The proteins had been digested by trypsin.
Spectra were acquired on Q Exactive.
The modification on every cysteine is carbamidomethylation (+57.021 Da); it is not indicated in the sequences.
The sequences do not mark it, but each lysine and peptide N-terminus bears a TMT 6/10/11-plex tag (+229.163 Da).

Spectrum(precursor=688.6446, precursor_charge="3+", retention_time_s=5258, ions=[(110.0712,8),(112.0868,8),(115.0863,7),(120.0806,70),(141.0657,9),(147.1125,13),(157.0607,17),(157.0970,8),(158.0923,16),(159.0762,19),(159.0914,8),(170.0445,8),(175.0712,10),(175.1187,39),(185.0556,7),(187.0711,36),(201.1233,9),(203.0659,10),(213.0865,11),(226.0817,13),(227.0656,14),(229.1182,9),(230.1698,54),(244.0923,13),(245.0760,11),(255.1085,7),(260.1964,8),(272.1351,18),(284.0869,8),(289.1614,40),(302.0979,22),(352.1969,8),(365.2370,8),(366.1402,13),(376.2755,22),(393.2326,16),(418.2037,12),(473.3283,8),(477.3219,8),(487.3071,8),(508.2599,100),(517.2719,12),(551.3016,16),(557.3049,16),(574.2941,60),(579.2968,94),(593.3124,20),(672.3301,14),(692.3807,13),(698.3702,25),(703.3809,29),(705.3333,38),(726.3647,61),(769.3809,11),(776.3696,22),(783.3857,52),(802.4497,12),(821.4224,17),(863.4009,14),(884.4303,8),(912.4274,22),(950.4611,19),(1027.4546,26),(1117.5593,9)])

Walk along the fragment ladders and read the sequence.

In neutral form, the 3+ precursor at m/z 688.6446 has a mass of 2062.912 Da.

From the C-terminus, the y series, with water plus one proton (19.018) as its origin:
y1 175.1187: +156.1009 = R
y2 289.1614: +114.0427 = N
y3 418.2037: +129.0423 = E
y4 517.2719: +99.0682 = V
y5 574.2941: +57.0222 = G
y6 705.3333: +131.0392 = M
y7 776.3696: +71.0363 = A
y8 863.4009: +87.0313 = S
Mass difference, last y ion to MH+: 1200.52 = an open gap

b series (read from the N-terminus; start 1.007, a proton):
b1 393.2326: +392.2253 = Y with the terminal +229.16
b2 508.2599: +115.0273 = D
b3 579.2968: +71.0369 = A
b4 726.3647: +147.0679 = F
b5 783.3857: +57.0210 = G
b6 912.4274: +129.0417 = E
b7 1027.4546: +115.0272 = D

Joining the ladders at b 1027.4546 and y 863.4009: 174.07 = maybe S + S

So far the sequence reads YDAFGED(174.07 Da)SAMGVENR, with masses in place of the unread parts.

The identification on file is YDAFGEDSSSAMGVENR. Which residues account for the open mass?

SS accounts for the 174.07 gap (calc. 174.064).
Total: 2062.910 Da calculated, 2062.912 Da from the precursor.

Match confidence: 99%
Fragment matches: 112.0868 = immonium R-NH3; 120.0806 = immonium F; 141.0657 = SA-H2O internal; 157.0607 = SS-H2O internal; 157.0970 = GV internal; 158.0923 = y1-NH3; 159.0762 = SA internal; 175.0712 = SS internal; 175.1187 = y1; 185.0556 = DS-H2O internal; 187.0711 = DA internal; 201.1233 = VE-CO internal; 203.0659 = DS internal; 226.0817 = EN-H2O internal; 227.0656 = ED-H2O internal; 229.1182 = VE internal; 230.1698 = intact tag; 244.0923 = EN internal; 245.0760 = ED internal; 272.1351 = y2-NH3; 284.0869 = GED-H2O internal; 289.1614 = y2; 302.0979 = GED internal; 365.2370 = a1; 393.2326 = b1; 418.2037 = y3; 508.2599 = b2; 517.2719 = y4; 551.3016 = a3; 574.2941 = y5; 579.2968 = b3; 698.3702 = a4; 705.3333 = y6; 726.3647 = b4; 776.3696 = y7; 783.3857 = b5; 863.4009 = y8; 884.4303 = a6; 912.4274 = b6; 1027.4546 = b7